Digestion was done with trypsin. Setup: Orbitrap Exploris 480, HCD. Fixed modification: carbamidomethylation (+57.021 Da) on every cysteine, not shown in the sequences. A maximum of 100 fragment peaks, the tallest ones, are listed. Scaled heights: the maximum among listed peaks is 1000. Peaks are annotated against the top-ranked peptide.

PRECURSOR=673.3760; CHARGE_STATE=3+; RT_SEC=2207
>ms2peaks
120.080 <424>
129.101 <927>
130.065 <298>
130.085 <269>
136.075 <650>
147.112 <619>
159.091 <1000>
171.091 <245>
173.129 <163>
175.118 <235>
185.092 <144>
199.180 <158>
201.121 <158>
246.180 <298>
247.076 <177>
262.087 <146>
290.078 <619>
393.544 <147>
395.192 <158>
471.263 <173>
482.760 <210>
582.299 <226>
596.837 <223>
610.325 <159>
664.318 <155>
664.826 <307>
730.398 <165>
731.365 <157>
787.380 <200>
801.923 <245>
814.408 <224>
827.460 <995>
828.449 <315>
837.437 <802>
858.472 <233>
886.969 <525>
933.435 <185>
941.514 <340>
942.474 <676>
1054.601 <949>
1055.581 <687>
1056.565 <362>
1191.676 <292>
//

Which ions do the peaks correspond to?
y(1) +K 147.112, y(2) +V 246.180, y(3) 2+ +V 173.129, y(7) 730.398, y(8) +P 827.460, y(9) 2+ +H 482.760, b(5) 610.325, b(8) +IAF 941.514, b(8) 2+ 471.263, b(9) +L 1054.601, b(10) +H 1191.676, b(14) 2+ 801.923, b(15) 2+ +A 837.437, b(16) 2+ +V 886.969, y(1)-H2O 129.101, y(1)-NH3 130.085, b(3)-H2O 2+ 175.118, b(15)-H2O 2+ 828.449, Imm-F 120.080

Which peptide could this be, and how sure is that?
IRPQDIAFLHPGQEAVVK (0.99)

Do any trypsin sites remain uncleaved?
No.